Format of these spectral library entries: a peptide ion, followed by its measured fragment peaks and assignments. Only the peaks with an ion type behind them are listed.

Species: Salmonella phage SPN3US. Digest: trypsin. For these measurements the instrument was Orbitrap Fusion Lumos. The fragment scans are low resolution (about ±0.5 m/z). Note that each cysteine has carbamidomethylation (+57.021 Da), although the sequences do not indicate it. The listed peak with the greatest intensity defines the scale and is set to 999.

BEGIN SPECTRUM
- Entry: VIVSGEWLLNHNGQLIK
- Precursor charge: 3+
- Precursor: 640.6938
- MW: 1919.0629
m/z|intensité|attribution
129.20|362|y1-H2O
147.20|244|y1
159.18|201|immonium W
185.25|999|a2
187.25|172|y3²⁺
213.20|501|b2
260.28|110|y2
373.26|179|y3
668.40|185|y11²⁺
672.39|138|y6
761.43|137|y13²⁺
805.05|352|y14²⁺
809.49|174|y7
854.56|469|y15²⁺
906.53|105|y8-NH3
923.53|182|y8
1036.53|196|y9
END SPECTRUM
Probability correct: 0.99

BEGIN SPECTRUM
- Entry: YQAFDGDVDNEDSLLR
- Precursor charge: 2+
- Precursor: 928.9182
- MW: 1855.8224
m/z|intensité|attribution
120.15|134|immonium F
157.10|141|y1-H2O
175.23|413|y1
275.15|323|b2-NH3
288.28|113|y2
292.13|999|b2
346.20|100|b3-NH3
363.19|546|b3
482.30|130|a4
488.29|398|y4
603.39|178|y5
732.48|91|y6
846.53|334|y7
920.17|292|p-H2O²⁺
961.47|324|y8
962.37|111|y8+i
1060.59|265|y9
1232.56|231|y11
1233.51|98|y11+i
1347.59|186|y12
END SPECTRUM
Probability correct: 0.99

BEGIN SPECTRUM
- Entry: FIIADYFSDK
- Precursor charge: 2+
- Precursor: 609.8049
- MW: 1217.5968
m/z|intensité|attribution
129.20|194|y1-H2O
136.14|156|immonium Y
147.17|130|y1
233.23|999|a2
245.17|102|y2-NH3
261.19|454|b2
262.18|90|y2
349.21|172|y3
496.25|156|y4
659.31|233|y5
774.32|206|y6
845.36|407|y7
846.30|78|y7+i
958.46|687|y8
959.42|76|y8+i
END SPECTRUM
Probability correct: 0.99

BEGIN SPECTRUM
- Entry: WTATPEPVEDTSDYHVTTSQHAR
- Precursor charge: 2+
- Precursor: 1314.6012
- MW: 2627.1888
m/z|intensité|attribution
175.15|435|y1
246.21|271|y2
260.15|208|a2
270.19|458|b2-H2O
288.20|591|b2
341.13|684|b3-H2O
359.11|198|b3
383.23|390|y3
460.23|452|b4
598.40|233|y5
668.43|301|b6-H2O
686.26|233|b6
699.38|343|y6
800.46|999|y7
801.33|564|y7+i
809.60|269|y14²⁺
899.45|631|y8
900.57|298|y8+i
1036.53|565|y9
1037.44|365|y9+i
1199.62|209|y10
END SPECTRUM
Probability correct: 0.99

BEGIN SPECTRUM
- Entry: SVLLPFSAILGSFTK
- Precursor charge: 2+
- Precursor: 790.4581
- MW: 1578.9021
m/z|intensité|attribution
120.15|61|immonium F
147.21|34|y1
159.12|195|a2
187.17|553|b2
282.24|48|b3-H2O
300.25|999|b3
377.21|37|y3-H2O
385.25|93|a4
413.29|68|b4
539.35|174|y5
584.45|165|y11²⁺
629.36|70|a6
652.41|168|y6
765.48|82|y7
836.48|59|y8
906.54|36|y9-NH3
923.52|144|y9
1070.58|88|y10
1149.58|45|y11-H2O
1167.66|770|y11
1168.64|142|y11+i
1280.66|64|y12
END SPECTRUM
Probability correct: 0.99